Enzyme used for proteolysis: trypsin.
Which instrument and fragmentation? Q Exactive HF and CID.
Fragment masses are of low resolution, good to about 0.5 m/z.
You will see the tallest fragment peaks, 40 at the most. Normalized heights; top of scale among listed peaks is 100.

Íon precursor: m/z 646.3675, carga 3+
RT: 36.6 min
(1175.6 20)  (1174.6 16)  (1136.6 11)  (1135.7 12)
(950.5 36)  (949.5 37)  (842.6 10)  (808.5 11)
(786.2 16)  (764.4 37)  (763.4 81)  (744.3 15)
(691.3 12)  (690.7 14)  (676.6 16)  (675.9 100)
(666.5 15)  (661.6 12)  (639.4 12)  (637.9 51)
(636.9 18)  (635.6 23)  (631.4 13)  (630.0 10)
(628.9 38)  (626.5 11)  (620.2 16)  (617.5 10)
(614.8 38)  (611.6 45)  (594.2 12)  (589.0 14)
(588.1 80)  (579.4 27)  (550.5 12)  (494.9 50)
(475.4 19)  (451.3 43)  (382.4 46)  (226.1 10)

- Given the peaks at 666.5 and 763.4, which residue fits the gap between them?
  Taking the difference yields 96.9, in agreement with proline (P), residue mass 97.1.

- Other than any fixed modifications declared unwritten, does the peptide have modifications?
  Yes, a TMTpro tag on K14.

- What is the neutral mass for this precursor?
  1936.081 Da, found by subtracting 1.00728 from the m/z and multiplying the difference by 3.

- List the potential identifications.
  RPLPTQQQPQPSQK(tmtpro) (confident, 99%)

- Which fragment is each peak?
  763.4: y4; 588.1: b10++; 494.9: y6++; 382.4: y4++; 451.3: y1; 764.4: y4 isotope; 949.5: b8; 579.4: y2; 475.4: b8++; 1174.6: b10; 786.2: y11++; 744.3: b13++; 666.5: y3; 226.1: y1++ or a2; 842.6: y12++

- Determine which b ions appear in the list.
  b8, b10 and b13.